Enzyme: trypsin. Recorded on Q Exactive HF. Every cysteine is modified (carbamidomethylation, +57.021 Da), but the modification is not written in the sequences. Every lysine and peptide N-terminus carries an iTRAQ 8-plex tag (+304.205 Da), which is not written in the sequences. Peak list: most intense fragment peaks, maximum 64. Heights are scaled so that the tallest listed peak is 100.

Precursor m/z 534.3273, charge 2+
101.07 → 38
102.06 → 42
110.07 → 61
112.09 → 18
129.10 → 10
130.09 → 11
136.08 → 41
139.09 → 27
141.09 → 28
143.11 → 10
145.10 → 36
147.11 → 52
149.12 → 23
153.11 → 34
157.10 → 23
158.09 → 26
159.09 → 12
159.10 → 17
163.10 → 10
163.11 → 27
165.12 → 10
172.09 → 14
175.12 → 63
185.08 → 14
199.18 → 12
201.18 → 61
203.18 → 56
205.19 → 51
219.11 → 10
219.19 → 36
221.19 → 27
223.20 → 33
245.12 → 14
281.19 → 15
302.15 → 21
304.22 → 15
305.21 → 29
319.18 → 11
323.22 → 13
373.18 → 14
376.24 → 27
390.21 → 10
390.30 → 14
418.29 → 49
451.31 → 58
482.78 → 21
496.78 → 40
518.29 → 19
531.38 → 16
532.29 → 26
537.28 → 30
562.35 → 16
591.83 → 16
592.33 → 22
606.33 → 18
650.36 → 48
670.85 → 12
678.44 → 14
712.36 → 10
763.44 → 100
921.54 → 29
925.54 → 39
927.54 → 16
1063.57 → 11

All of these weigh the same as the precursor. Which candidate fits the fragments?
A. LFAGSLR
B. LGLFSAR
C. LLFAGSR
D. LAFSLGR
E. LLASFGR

The answer is C.

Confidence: good, 95%
Assignments:
ion	m/z
y1	175.12
y3	319.18
y4	390.21
y5	537.28
y6	650.36
b1	418.29
b2	531.38
b3	678.44
y1-NH3	158.09
y2-NH3	245.12
y3-NH3	302.15
y4-NH3	373.18
a1	390.30
Imm-R-NH3	112.09
whole tag	305.21